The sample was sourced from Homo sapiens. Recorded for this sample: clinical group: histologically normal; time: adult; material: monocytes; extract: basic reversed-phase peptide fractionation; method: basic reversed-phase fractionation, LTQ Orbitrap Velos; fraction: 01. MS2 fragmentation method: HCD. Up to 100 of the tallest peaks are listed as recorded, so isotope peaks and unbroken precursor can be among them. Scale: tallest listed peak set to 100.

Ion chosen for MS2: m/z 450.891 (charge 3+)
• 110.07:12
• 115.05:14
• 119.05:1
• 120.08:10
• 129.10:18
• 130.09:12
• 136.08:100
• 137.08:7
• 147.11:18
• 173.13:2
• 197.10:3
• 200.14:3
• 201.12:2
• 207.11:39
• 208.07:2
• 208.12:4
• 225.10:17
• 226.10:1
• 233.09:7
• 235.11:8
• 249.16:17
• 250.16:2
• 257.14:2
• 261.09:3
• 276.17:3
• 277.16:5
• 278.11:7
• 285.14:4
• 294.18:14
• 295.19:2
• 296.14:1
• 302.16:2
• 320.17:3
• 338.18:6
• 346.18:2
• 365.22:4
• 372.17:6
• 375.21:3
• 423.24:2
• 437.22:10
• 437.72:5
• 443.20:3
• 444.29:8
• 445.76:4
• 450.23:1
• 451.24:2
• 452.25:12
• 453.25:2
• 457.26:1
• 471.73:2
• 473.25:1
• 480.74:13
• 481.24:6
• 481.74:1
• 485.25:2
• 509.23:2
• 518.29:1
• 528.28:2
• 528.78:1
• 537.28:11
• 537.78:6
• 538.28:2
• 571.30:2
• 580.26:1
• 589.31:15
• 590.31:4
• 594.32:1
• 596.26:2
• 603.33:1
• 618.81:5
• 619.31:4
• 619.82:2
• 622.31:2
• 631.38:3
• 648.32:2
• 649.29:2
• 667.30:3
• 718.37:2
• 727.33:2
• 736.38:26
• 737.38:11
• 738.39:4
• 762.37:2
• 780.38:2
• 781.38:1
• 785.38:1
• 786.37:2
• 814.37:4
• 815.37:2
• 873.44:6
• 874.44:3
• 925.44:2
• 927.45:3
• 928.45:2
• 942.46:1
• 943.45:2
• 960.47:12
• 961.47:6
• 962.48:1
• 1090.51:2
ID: [+43.0058]-AYLSHFHSAFK - high, 99%
Calculated mass: 1349.6517 Da; Intensity explained: 73%; Protein's organism: Homo sapiens; Neutral mass: 1349.651 Da
Marked peaks: 147.11 -> y1+; 294.18 -> y2+; 365.22 -> y3+; 589.31 -> y5+; 736.38 -> y6+; 873.44 -> y7+; 437.22 -> y7++; 960.47 -> y8+; 480.74 -> y8++; 537.28 -> y9++; 618.81 -> y10++; 115.05 -> b1+; 278.11 -> b2+; 129.10 -> y1-H2O+; 130.09 -> y1-NH3+; 276.17 -> y2-H2O+; 277.16 -> y2-NH3+; 571.30 -> y5-H2O+; 718.37 -> y6-H2O+; 942.46 -> y8-H2O+; 943.45 -> y8-NH3+; 471.73 -> y8-H2O++; 528.28 -> y9-H2O++; 173.13 -> int. LS-CO; 197.10 -> int. SH-CO; 201.12 -> int. LS; 225.10 -> int. SH; 257.14 -> int. HF-CO; 285.14 -> int. HF; 296.14 -> int. HSA; 320.17 -> int. LSH-H2O; 338.18 -> int. LSH; 372.17 -> int. SHF; 443.20 -> int. FHSA; 485.25 -> int. LSHF; 509.23 -> int. SHFH; 110.07 -> H immonium; 120.08 -> F immonium; 136.08 -> Y immonium; 137.08 -> Y immonium M+1; 226.10 -> int. SH M+1; 295.19 -> y2+ M+1; 437.72 -> y7++ M+1; 481.24 -> y8++ M+1; 481.74 -> y8++ M+2; 528.78 -> y9-H2O++ M+1; 537.78 -> y9++ M+1; 538.28 -> y9++ M+2; 590.31 -> y5+ M+1; 619.31 -> y10++ M+1; 619.82 -> y10++ M+2; 737.38 -> y6+ M+1; 738.39 -> y6+ M+2; 874.44 -> y7+ M+1; 961.47 -> y8+ M+1; 962.48 -> y8+ M+2